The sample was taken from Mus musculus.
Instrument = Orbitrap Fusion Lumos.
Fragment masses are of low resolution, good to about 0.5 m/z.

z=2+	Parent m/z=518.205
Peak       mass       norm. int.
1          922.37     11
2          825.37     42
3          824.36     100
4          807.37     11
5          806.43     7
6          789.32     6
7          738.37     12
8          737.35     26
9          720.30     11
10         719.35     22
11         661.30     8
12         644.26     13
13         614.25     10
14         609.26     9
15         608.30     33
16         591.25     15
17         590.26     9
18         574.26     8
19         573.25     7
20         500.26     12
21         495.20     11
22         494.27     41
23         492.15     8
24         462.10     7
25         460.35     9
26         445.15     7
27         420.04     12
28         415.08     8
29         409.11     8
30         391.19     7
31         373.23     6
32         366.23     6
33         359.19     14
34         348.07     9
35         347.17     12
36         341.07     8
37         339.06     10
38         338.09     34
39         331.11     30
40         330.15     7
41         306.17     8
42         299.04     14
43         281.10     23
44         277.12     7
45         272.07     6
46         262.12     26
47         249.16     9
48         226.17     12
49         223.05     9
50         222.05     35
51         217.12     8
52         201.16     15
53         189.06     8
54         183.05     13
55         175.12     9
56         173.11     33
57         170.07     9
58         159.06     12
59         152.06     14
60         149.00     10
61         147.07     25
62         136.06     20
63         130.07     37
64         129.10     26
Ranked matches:
1. ISENYS[+79.9663]DK (98%)
Molecular formula: C40H63N10O20P | Taxon: Mus musculus | Neutral mass: 1034.395 Da | Stretches of unproven order: N4-S6
Assignments: 147.07 y1, 262.12 y2, 922.37 y7, 201.16 b2, 330.15 b3, 129.10 y1-H2O, 130.07 y1-NH3, 331.11 y3-H3PO4, 494.27 y4-H3PO4, 574.26 y4-H2O, 608.30 y5-H3PO4, 737.35 y6-H3PO4, 409.11 y6-H2O²⁺, 824.36 y7-H3PO4, 183.05 b2-H2O, 590.26 b5-NH3, 173.11 a2, 136.06 immonium Y, 495.20 y4-H3PO4+i, 609.26 y5-H3PO4+i, 738.37 y6-H3PO4+i, 825.37 y7-H3PO4+i